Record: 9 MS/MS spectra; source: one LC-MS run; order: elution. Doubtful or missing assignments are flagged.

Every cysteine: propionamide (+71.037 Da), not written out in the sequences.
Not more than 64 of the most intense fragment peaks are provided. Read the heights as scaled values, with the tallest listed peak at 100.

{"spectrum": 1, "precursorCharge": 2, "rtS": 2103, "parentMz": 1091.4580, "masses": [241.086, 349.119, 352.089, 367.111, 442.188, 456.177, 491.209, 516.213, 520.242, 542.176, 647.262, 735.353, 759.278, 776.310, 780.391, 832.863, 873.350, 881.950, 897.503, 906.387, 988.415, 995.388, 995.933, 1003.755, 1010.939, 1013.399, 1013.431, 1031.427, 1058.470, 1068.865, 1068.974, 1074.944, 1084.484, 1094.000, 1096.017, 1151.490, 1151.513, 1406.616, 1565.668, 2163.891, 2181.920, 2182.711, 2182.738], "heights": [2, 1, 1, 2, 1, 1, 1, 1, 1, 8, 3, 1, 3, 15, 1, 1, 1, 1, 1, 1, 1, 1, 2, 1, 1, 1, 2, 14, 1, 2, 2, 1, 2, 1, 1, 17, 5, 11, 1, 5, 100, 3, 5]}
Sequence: SSSQEQEPSAPPEAHGPVCC (probable)
Modifications: only the fixed ones
Protein match: Tectonin beta-propeller repeat-containing protein 1 (TECPR1, Q7Z6L1)
Order not shown by the fragments: S1-Q6, S9-A10, P11-V18
Fragment assignments: y2 = 367.111, b6 = 647.262, b7-NH3 = 759.278, b7 = 776.310, b8 = 873.350, b10-H2O = 1013.431, b10 = 1031.427, y10 = 1151.490, y13 = 1406.616, precursor = 2181.920

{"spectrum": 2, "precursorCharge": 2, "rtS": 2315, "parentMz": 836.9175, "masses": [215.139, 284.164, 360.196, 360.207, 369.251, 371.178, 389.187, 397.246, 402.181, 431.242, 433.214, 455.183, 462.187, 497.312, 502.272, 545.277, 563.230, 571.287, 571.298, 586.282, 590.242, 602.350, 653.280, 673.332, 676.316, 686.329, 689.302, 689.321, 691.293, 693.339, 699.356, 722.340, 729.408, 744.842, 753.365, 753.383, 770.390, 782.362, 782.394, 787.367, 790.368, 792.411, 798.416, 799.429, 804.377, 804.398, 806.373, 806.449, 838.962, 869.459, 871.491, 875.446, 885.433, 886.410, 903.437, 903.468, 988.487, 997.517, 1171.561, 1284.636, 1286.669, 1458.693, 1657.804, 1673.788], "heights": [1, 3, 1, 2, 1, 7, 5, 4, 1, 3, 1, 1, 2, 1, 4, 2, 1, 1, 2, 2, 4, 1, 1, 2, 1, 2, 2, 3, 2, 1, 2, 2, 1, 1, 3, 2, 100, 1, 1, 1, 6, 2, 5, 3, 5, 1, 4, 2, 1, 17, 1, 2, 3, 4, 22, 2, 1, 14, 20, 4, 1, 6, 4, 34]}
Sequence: ITCLCQVPQNAANR (secure)
Modifications: only the fixed ones
Protein match: Alanine--tRNA ligase, cytoplasmic (AARS1, P49588)
Order not shown by the fragments: I1-T2, A12-R14
Fragment assignments: b2 = 215.139, y3 = 360.196, b3-H2O = 371.178, b3 = 389.187, internal-CQV = 402.181, y4 = 431.242, internal-CLC = 462.187, b4 = 502.272, y5 = 545.277, internal-TCLC = 563.230, y10++ = 586.282, internal-CLCQ = 590.242, y6 = 673.332, b5 = 676.316, y7-NH3 = 753.365, y7 = 770.390, b6 = 804.377, y8 = 869.459, a7 = 875.446, b7-H2O = 885.433, b7-NH3 = 886.410, b7 = 903.437, y9 = 997.517, y10 = 1171.561, y11 = 1284.636, y12 = 1458.693

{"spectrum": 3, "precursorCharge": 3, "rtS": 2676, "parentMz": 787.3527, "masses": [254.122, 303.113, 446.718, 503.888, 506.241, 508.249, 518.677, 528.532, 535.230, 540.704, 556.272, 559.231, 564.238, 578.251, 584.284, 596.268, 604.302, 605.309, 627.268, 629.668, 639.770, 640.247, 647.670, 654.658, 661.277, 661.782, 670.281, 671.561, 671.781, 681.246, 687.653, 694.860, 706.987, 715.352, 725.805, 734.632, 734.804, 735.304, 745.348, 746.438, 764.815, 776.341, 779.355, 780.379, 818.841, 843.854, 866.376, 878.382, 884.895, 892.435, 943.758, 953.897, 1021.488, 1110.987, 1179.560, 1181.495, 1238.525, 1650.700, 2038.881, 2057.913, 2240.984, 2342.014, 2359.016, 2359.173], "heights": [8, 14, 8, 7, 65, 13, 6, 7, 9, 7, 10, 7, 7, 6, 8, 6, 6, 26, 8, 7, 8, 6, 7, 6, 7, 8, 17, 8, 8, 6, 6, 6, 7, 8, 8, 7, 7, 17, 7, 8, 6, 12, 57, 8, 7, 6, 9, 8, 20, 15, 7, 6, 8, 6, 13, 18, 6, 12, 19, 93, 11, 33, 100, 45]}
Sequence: CQPNEHNCLGTELCVPM(+15.99)SR (probable)
Modifications: oxidation on M17
Protein match: Prolow-density lipoprotein receptor-related protein 1 (LRP1, Q07954)
Order not shown by the fragments: C1-Q2, P3-L9, P16-R19
Fragment assignments: b2 = 303.113, y7++ = 446.718, y4 = 506.241, y5 = 605.309, b11-H2O++ = 661.277, b11-H2O++ isotope = 661.782, b11++ = 670.281, b12-H2O++ = 725.805, b12++ = 734.804, y6 = 779.355, b14++ = 878.382, y7 = 892.435, y8 = 1021.488, y10 = 1179.560, b9 = 1181.495, b10 = 1238.525, y17 = 2057.913

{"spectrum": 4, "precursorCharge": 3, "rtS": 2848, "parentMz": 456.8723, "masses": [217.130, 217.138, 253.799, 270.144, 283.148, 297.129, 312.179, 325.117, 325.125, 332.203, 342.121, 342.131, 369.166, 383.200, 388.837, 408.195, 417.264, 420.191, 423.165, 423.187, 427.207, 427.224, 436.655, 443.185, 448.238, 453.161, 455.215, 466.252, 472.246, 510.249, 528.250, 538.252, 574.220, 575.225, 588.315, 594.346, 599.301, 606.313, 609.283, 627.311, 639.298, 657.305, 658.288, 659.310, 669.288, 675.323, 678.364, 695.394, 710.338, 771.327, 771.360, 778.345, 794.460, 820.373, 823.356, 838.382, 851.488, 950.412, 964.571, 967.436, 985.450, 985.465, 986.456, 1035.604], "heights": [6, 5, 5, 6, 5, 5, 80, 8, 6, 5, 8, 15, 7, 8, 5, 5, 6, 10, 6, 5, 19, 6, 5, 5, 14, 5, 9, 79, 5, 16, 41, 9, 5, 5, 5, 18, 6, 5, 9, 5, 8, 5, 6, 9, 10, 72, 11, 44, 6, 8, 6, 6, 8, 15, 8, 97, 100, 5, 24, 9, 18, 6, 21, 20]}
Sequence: DGNPFYFTDHR (secure)
Modifications: none
Protein match: Neural cell adhesion molecule L1-like protein (CHL1, O00533)
Order not shown by the fragments: D1-P4, H10-R11
Fragment assignments: y2 = 312.179, internal-PFY = 408.195, y3 = 427.207, y4-H2O = 510.249, y4 = 528.250, y5-H2O = 657.305, y5-NH3 = 658.288, y5 = 675.323, y6-H2O = 820.373, b7-H2O = 823.356, y6 = 838.382, y7-H2O = 967.436, y7 = 985.450, y7 isotope = 986.456
Looks chimeric with: MTPEDLTAIGVTKPGHR (4+), giving y4 = 466.252, b5 = 574.220, y5 = 594.346, y6 = 695.394, y7 = 794.460, y8 = 851.488, y9 = 964.571, y10 = 1035.604

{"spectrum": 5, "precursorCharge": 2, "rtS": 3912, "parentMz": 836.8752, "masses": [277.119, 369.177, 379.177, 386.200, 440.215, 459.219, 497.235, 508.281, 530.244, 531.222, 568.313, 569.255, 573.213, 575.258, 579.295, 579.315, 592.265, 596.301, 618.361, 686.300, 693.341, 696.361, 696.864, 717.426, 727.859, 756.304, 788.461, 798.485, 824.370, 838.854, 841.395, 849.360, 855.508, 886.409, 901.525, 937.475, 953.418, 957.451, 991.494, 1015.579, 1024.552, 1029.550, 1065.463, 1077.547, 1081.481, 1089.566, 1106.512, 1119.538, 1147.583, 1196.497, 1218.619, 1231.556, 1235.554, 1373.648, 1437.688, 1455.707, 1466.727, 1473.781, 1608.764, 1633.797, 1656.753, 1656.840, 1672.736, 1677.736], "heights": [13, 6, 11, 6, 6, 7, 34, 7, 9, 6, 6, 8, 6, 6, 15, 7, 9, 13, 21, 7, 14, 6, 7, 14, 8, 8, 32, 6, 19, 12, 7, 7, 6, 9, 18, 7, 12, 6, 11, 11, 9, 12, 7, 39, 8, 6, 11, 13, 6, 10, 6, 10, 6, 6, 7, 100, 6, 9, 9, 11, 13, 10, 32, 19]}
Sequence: FESLDQEMNSLM(+15.99)GR (secure)
Modifications: oxidation on M12
Protein match: Spectrin beta chain, non-erythrocytic 4 (SPTBN4, Q9H254)
Order not shown by the fragments: F1-E2, S3-L4, S10-L11, M12-R14
Fragment assignments: b2 = 277.119, y3 = 379.177, b4-H2O = 459.219, y5 = 579.295, b5 = 592.265, y6 = 693.341, y7 = 824.370, b7 = 849.360, y8 = 953.418, y9 = 1081.481, y10 = 1196.497, precursor = 1672.736

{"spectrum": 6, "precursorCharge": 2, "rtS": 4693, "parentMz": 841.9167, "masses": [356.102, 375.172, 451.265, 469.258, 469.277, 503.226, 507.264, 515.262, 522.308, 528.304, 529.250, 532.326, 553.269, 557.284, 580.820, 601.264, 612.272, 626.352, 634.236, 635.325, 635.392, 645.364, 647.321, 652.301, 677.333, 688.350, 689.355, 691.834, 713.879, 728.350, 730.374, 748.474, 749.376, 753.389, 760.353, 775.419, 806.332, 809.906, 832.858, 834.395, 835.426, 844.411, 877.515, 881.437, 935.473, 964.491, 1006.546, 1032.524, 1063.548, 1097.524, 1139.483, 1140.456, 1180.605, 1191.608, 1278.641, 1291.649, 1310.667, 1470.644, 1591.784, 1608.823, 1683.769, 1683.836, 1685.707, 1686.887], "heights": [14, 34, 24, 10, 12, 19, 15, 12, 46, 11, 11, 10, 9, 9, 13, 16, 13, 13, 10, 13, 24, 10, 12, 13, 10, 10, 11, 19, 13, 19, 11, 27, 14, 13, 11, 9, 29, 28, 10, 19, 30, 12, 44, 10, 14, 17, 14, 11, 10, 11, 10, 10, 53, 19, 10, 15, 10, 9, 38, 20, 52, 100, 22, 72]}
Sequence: GGLM(+15.99)QCEELIAYLR (secure)
Modifications: oxidation on M4
Protein match: Integrin alpha-V (ITGAV, P06756)
Order not shown by the fragments: G1-L3, Y12-R14
Fragment assignments: b4 = 375.172, y3 = 451.265, b5 = 503.226, y4 = 522.308, y5 = 635.392, y11++ = 728.350, y6 = 748.474, b7 = 806.332, y7 = 877.515, y8 = 1006.546, y9 = 1180.605, y10-NH3 = 1291.649

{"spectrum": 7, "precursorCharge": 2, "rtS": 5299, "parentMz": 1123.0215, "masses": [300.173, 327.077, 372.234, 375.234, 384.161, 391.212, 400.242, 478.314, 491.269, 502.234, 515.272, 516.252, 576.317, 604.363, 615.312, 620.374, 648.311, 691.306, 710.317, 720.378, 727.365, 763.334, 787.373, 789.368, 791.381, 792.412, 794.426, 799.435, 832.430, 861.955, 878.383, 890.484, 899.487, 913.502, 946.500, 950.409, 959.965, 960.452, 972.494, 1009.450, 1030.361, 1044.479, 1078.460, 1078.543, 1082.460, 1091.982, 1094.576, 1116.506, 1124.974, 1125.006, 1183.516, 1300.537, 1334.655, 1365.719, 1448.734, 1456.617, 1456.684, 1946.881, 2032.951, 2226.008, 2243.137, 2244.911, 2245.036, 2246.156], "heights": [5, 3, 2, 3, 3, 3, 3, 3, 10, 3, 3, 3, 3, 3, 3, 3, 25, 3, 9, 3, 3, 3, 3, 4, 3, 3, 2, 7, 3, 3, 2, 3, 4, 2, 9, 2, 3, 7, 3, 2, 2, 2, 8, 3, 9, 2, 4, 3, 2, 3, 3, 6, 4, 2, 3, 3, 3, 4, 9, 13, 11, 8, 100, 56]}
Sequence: LWVDTCSEM(+15.99)FGGLDICAVK (probable)
Modifications: oxidation on M9
Protein match: Synapsin-2 (SYN2, Q92777)
Order not shown by the fragments: L1-W2, V3-T5, S7-F10, G11-I15, C16-K19
Fragment assignments: b2 = 300.173, y4 = 491.269, b5 = 615.312, b6 = 789.368, y9 = 946.500, y13 = 1456.684, precursor = 2245.036

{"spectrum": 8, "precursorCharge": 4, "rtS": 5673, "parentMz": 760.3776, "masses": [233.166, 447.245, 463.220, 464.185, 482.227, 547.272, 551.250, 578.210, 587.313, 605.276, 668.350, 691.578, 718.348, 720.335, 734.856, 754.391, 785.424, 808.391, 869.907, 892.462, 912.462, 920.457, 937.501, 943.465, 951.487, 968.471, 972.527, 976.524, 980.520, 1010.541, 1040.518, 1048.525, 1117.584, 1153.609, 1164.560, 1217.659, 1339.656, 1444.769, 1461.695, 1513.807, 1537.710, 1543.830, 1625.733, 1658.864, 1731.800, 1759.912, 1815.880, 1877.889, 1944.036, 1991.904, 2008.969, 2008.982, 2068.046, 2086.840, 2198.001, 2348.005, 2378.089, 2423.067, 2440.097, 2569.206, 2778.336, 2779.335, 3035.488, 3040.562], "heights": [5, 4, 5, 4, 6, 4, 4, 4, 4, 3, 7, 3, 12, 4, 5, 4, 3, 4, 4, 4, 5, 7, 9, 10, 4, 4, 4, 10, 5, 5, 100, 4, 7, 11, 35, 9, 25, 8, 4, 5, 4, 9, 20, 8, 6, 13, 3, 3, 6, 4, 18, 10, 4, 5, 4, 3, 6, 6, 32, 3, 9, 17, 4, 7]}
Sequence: FIPLKPCFYQDFEADIPPQHVSM(+15.99)TK (probable)
Modifications: oxidation on M23
Protein match: Secretory carrier-associated membrane protein 5 (SCAMP5, Q8TAC9)
Order not shown by the fragments: F1-I2, P3-K5, P6-D11, A14-D15, P18-Q19, H20-V21, S22-K25
Fragment assignments: a2 = 233.166, y4 = 482.227, internal-KPCF = 547.272, y6 = 718.348, y13++ = 734.856, y14++ = 808.391, y8 = 943.465, y9-CH4SO = 976.524, y9 = 1040.518, b17++ = 1048.525, y10 = 1153.609, y12 = 1339.656, y20-NH3 = 2423.067, y20 = 2440.097, y23 = 2778.336, y23 isotope = 2779.335

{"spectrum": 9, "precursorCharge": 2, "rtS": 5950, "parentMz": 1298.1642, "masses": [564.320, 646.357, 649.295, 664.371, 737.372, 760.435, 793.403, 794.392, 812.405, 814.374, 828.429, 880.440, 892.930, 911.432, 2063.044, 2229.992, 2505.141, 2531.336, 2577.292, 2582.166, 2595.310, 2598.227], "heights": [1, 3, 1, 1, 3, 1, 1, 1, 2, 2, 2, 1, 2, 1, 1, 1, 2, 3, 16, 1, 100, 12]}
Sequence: QPIQITM(+15.99)PFTDIGTFETVWQVK (uncertain)
Fragment assignments: b6-NH3 = 664.371, y6 = 760.435, b7 = 828.429, precursor = 2595.310

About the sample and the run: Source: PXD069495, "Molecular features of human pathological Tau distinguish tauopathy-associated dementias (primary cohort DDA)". Organism of origin: Homo sapiens. The sample: material: cerebral cortex; clinical group: chronic traumatic encephalopathy; extract: sarkosyl-insoluble fraction. Proteins were digested with trypsin. The measurements were made on timsTOF Pro.